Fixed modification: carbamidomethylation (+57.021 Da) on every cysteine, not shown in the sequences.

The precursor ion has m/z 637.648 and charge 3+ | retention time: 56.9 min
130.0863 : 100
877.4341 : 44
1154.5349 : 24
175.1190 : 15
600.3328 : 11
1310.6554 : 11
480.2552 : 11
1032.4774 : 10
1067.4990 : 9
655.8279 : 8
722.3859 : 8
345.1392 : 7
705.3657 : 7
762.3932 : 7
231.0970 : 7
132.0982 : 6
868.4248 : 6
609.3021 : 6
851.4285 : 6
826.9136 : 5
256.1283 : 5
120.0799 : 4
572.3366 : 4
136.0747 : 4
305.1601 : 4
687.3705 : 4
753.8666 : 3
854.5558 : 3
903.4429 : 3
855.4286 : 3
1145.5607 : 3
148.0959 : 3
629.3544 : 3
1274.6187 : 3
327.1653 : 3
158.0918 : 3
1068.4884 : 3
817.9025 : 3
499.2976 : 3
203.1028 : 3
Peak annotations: y1 175.1190; y4 480.2552; y5 609.3021; y6 722.3859; y7 851.4285; y9 1067.4990; y10 1154.5349; y11 1310.6554; y11²⁺ 655.8279; y12²⁺ 705.3657; y13²⁺ 762.3932; y14²⁺ 826.9136; y15²⁺ 877.4341; y1-NH3 158.0918; y2-NH3 305.1601; y13-NH3²⁺ 753.8666; y14-H2O²⁺ 817.9025; y15-H2O²⁺ 868.4248; a1 130.0863; int(TE-CO) 203.1028; int(TE) 231.0970; int(TEN) 345.1392; Imm-F 120.0799
Match: (+28.03)-ETENVK(+28.03)SSEEIESAFR, probability 0.90
Modifications: dimethylation on the N-terminus and dimethylation on K6; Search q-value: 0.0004; Protein match: Spectrin alpha chain, non-erythrocytic 1 (Sptan1, P16546); Residues: 2399-2414; Protein's organism: Mus musculus; Residues the ladder does not order: S8-E9, S13-F15

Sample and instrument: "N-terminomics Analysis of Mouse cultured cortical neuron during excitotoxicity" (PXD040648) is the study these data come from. Taxon: Mus musculus. The sample: strain: C57BL/6; material: primary cortical neurons (embryonic, 7 days in vitro); medium: neurobasal medium with B27; extract: N-terminal peptide enrichment (TAILS); fraction: fraction 1. The digest was prepared with trypsin. Tandem mass spectra were obtained on LTQ Orbitrap by means of HCD fragmentation.